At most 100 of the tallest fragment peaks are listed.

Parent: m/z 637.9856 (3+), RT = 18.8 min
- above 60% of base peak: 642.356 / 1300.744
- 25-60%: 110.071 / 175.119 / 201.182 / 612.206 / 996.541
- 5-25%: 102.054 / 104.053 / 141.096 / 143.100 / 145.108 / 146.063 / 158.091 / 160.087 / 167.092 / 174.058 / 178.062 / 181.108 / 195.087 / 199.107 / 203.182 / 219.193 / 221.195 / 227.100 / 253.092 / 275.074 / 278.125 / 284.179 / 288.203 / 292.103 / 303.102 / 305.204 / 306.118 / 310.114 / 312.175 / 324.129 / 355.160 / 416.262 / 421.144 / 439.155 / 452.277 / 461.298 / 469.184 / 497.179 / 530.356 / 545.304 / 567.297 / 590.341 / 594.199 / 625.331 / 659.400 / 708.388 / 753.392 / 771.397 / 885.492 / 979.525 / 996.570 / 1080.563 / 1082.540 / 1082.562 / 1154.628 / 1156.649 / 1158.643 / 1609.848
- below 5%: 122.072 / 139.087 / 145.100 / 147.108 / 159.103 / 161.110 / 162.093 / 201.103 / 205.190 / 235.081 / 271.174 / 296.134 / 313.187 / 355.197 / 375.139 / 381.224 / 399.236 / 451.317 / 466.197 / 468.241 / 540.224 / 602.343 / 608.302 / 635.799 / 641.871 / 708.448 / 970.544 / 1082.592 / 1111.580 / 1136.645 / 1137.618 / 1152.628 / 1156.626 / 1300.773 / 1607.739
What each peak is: y5 642.356, y8 1300.744, H immonium 110.071, b5 612.206, y1 175.119, internal-HD 253.092, y6 771.397, internal-PEQ 355.160, a4 469.184, internal-GHD 310.114, internal-GH-CO 167.092, a1 146.063, internal-PK(itraq8)E 659.400, internal-GH 195.087, y3 416.262, b1 174.058, y5-NH3 625.331, b4 497.179, internal-EGHD 439.155, y6-H2O 753.392, M immonium 104.053, internal-EGH-H2O 306.118, E immonium 102.054, b2 303.102, internal-EP 227.100, internal-EGH 324.129, internal-EP-CO 199.107, y9++ 708.388, b5-H2O 594.199, y4 545.304, y1-NH3 158.091, y2 288.203, internal-PK(itraq8) 530.356, internal-PK(itraq8)EPE 885.492, y11 1609.848, internal-PEQL 468.241, b8++ 635.799, y2-NH3 271.174, b11-NH3 1607.739, y3-NH3 399.236, y8-H2O++ 641.871, y7++ 602.343
Suggested sequence: (ac)-MEGHDPK(itraq8)EPEQLR (99%)
PTMs: acetylation on the N-terminus and an iTRAQ 8-plex tag on K7
Theoretical neutral mass: 1910.9463 Da
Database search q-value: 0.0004
Protein match: Heterogeneous nuclear ribonucleoprotein A3 (Gm6793, B2RXM2)
Location: 1-13
Protein's organism: Mus musculus
Measured neutral mass: 1910.935 Da

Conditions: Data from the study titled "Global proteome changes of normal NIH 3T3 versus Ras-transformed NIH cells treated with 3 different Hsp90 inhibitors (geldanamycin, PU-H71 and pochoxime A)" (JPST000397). The sample was sourced from Mus musculus. The sample: material: cultured fibroblast cells; time: 24 h treatment; medium: DMEM with 10% fetal bovine serum; mixed in run: normal NIH-3T3 and Ras-transformed NIH-3T3 cells treated with vehicle (DMSO), geldanamycin, PU-H71 or pochoxime A. The sample was digested using trypsin. Source instrument: TripleTOF 5600.